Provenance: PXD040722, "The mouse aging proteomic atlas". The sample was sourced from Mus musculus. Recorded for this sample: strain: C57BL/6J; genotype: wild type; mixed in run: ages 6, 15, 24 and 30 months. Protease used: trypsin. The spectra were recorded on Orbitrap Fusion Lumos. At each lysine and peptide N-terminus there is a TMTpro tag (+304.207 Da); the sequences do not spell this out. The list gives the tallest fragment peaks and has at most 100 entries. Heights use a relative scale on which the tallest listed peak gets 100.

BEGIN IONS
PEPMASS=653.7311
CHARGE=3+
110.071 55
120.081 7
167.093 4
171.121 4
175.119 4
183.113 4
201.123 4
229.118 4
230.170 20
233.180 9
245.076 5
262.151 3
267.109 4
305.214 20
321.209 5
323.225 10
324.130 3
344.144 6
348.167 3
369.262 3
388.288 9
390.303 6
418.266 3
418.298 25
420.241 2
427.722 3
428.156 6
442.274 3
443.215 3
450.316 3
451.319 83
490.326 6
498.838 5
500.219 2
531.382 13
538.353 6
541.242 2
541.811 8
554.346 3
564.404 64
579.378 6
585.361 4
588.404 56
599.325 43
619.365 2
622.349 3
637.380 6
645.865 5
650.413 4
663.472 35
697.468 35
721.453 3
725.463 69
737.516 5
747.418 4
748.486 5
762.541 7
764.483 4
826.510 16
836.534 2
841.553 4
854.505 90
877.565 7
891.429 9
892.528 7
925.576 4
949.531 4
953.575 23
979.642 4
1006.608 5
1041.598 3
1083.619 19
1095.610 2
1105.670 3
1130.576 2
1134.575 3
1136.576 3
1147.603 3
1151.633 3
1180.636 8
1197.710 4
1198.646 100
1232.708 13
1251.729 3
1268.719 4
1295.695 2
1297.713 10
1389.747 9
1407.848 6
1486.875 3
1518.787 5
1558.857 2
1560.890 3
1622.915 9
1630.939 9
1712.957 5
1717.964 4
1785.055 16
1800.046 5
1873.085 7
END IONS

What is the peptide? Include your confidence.
LLGHEVEDVVIK, confident, 99%

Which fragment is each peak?
ion	m/z
immonium H	110.071
int EV-CO	201.123
int EV	229.118
int ED	245.076
int HE	267.109
cleaved tag	305.214
int GHE	324.130
int VED	344.144
a1	390.303
b1	418.298
int VEDV	443.215
y1	451.319
b2	531.382
b7(2+)	541.811
y2	564.404
b3	588.404
b8(2+)	599.325
y3	663.472
a4	697.468
b4	725.463
y4	762.541
a5	826.510
b5	854.505
y5	877.565
a6	925.576
b6	953.575
y6	1006.608
y7	1105.670

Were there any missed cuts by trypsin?
No site was missed.

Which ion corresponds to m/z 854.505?
The ion b5 accounts for m/z 854.505: the first 5 residues (LLGHE), charge 1+.